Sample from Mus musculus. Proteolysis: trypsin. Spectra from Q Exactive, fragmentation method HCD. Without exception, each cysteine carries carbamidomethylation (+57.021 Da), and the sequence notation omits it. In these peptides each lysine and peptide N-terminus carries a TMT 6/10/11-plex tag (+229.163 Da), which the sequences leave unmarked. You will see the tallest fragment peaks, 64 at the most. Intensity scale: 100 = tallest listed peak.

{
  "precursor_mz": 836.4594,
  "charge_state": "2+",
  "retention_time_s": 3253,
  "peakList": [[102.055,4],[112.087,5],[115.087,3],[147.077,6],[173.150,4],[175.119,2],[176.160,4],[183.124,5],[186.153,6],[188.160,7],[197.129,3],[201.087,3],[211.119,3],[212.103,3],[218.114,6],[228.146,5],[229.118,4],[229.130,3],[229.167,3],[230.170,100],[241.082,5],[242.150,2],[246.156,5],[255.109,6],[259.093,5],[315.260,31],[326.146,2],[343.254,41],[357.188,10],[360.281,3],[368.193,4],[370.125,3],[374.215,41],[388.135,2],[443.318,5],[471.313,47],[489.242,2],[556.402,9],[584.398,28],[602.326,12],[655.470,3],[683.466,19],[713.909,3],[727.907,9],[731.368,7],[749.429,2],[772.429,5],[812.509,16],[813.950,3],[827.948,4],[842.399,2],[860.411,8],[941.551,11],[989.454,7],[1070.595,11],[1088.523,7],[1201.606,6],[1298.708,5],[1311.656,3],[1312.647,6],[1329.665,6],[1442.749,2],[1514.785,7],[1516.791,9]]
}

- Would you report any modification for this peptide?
  No modification to report.

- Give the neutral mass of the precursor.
  1670.904 Da = 2 × (m/z − 1.00728).

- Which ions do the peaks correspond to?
  y1 +Q	147.08
y2 +A	218.11
y3 +R	374.22
y4 +D	489.24
y5 +L	602.33
y6 +E	731.37
y7 +E	860.41
y8 +E	989.45
y9 +V	1088.52
y10 +L	1201.61
y11 +Q	1329.67
b1 +I	343.25
b2 +Q	471.31
b3 +L	584.40
b4 +V	683.47
b5 +E	812.51
b6 +E	941.55
b7 +E	1070.60
b9 +LD	1298.71
b10 2+ +R	727.91
y2-NH3	201.09
y3-NH3	357.19
y7-H2O	842.40
y11-H2O	1311.66
y11-NH3	1312.65
a1	315.26
a2	443.32
a3	556.40
a4	655.47
p-NH3 2+	827.95
internal-RA	228.15
internal-VE	229.12
internal-EE-H2O	241.08
internal-QL	242.15
internal-EE	259.09
internal-EEE-H2O	370.13
internal-EEE	388.14
E immonium	102.06
R-NH3 immonium	112.09
intact tag	230.17

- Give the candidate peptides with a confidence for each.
  IQLVEEELDRAQ
How sure: 99%
Could also be: none found

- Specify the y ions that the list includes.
  y1, y2, y3, y4, y5, y6, y7, y8, y9, y10 and y11.